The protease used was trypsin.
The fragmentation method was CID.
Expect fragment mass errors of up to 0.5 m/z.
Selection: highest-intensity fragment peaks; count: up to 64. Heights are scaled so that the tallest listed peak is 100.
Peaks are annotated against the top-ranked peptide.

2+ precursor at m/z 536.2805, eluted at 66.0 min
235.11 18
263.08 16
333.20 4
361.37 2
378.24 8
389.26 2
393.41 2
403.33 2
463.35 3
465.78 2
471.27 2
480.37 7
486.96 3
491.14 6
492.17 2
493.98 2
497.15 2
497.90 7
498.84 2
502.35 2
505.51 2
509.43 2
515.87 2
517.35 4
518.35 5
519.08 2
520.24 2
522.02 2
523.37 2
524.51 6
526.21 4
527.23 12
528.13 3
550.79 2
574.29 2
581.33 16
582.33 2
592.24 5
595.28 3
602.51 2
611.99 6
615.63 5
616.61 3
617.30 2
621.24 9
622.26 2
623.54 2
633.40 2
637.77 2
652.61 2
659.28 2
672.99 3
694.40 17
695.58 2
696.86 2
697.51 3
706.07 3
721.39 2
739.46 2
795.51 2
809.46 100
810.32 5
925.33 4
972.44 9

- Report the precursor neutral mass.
  1070.546 Da, i.e. (m/z − 1.00728) × 2.

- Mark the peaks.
  m/z 333.20: y_2 +WK
m/z 480.37: y_3 +F
m/z 581.33: y_4 +T
m/z 694.40: y_5 +I
m/z 809.46: y_6 +D
m/z 972.44: y_7 +Y
m/z 263.08: b_2 +VY
m/z 378.24: b_3 +D
m/z 491.14: b_4 +I
m/z 592.24: b_5 +T
m/z 925.33: b_7 +FW
m/z 721.39: b_6-H2O
m/z 235.11: a_2
m/z 527.23: parent-H2O^2
m/z 492.17: b_4+i
m/z 582.33: y_4+i
m/z 695.58: y_5+i
m/z 810.32: y_6+i

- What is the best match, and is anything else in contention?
  VYDITFWK, 0.99

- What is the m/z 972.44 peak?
  m/z 972.44 is assigned as y_7, that is, the last 7 residues (YDITFWK), charge 1+.

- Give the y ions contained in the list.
  y2, y3, y4, y5, y6 and y7.

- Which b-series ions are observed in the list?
  b2, b3, b4, b5 and b7.